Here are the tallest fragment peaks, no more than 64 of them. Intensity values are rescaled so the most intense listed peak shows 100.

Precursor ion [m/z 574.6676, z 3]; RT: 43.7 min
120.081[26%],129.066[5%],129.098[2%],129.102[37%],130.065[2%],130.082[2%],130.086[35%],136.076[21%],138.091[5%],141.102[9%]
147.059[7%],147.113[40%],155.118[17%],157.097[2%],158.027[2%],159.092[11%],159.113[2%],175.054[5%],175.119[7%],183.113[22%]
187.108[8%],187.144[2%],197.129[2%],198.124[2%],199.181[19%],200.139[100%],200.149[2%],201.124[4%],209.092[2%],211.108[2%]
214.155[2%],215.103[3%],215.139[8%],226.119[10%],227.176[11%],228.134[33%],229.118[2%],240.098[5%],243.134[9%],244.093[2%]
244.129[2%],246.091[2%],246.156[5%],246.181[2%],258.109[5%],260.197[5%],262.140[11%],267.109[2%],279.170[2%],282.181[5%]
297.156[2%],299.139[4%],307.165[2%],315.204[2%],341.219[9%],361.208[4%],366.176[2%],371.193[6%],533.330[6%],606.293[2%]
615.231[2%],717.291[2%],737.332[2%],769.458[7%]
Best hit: NLILEQLEHVATTIK
Conf.: 0.80
Observed mass: 1720.981 Da
Ion assignments: 129.102 = y1-H2O; 130.086 = y1-NH3; 147.113 = y1; 187.144 = TI-CO internal; 197.129 = TI-H2O internal; 199.181 = LI-CO internal; 200.139 = a2; 211.108 = b2-NH3; 215.139 = TI internal; 227.176 = LI internal; 228.134 = b2; 240.098 = EQ-H2O internal; 243.134 = LE internal; 258.109 = EQ internal; 260.197 = y2; 267.109 = EH internal; 341.219 = b3; 366.176 = EHV internal; 371.193 = LEQ internal; 533.330 = y5; 769.458 = y7

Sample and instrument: The sample was prepared from Vibrio anguillarum. Proteins were subjected to digestion with trypsin. The mass spectrometer used was Q Exactive, with HCD as the fragmentation method.